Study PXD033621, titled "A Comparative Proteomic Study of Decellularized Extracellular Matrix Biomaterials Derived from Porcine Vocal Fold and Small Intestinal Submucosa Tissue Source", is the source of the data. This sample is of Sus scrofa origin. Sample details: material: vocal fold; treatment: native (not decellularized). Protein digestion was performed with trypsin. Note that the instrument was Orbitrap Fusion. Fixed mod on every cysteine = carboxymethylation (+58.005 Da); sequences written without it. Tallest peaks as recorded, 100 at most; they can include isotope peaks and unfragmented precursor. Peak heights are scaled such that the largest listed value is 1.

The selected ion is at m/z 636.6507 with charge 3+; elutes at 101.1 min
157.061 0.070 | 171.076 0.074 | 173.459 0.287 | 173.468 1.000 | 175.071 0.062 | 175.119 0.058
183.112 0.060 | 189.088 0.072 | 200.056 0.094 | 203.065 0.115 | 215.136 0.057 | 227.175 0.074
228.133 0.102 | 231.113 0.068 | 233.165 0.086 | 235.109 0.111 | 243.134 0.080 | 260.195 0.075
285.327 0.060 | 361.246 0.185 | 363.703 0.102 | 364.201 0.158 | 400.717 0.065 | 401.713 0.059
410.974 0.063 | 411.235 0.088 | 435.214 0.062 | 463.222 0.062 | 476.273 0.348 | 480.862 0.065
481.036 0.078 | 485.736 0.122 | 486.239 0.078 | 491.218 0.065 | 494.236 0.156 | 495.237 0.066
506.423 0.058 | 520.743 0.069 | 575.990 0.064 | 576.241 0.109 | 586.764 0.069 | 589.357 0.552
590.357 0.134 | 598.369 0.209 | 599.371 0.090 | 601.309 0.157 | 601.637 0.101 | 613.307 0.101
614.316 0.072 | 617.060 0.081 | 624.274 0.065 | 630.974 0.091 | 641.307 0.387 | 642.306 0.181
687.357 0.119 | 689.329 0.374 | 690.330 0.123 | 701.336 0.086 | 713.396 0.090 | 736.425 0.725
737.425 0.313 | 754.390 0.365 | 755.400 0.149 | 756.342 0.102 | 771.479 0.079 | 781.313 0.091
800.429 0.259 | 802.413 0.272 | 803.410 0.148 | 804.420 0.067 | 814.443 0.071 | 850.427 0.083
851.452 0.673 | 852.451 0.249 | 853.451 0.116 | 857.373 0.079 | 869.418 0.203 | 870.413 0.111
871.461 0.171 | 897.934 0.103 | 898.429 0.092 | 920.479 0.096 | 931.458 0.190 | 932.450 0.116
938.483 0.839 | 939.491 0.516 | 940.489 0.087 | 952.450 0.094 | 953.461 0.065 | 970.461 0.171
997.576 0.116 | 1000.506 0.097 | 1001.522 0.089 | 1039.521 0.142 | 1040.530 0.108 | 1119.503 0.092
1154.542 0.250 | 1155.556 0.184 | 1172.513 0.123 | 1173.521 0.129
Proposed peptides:
1. LNEHFLN(+0.98)TSDFLDTIK | 99%
Modified residues: deamidation on N7
Elemental formula: C86H130N20O29
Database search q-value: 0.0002
Assignments:
- 260.20: y2
- 361.25: y3
- 476.27: y4
- 589.36: y5
- 736.43: y6
- 851.45: y7
- 938.48: y8
- 1039.52: y9
- 1154.54: y10
- 897.93: y15(2+)
- 228.13: b2
- 494.24: b4
- 641.31: b5
- 754.39: b6
- 869.42: b7
- 435.21: b7(2+)
- 970.46: b8
- 485.74: b8(2+)
- 1172.51: b10
- 586.76: b10(2+)
- 920.48: y8-18
- 624.27: b5-17
- 952.45: b8-18
- 520.74: b9-17(2+)
- 613.31: a5
- 630.97: precursor-17(3+)
- 171.08: TS-18 internal
- 175.07: SD-28 internal
- 189.09: TS internal
- 203.07: SD internal
- 463.22: SDFL internal
- 486.24: b8(2+) isotope
- 495.24: b4 isotope
- 590.36: y5 isotope
- 642.31: b5 isotope
- 737.43: y6 isotope
- 755.40: b6 isotope
- 852.45: y7 isotope
- 853.45: y7 2nd isotope
- 870.41: b7 isotope
- 898.43: y15(2+) isotope
- 939.49: y8 isotope
- 940.49: y8 2nd isotope
- 953.46: b8-18 isotope
- 1040.53: y9 isotope
- 1173.52: b10 isotope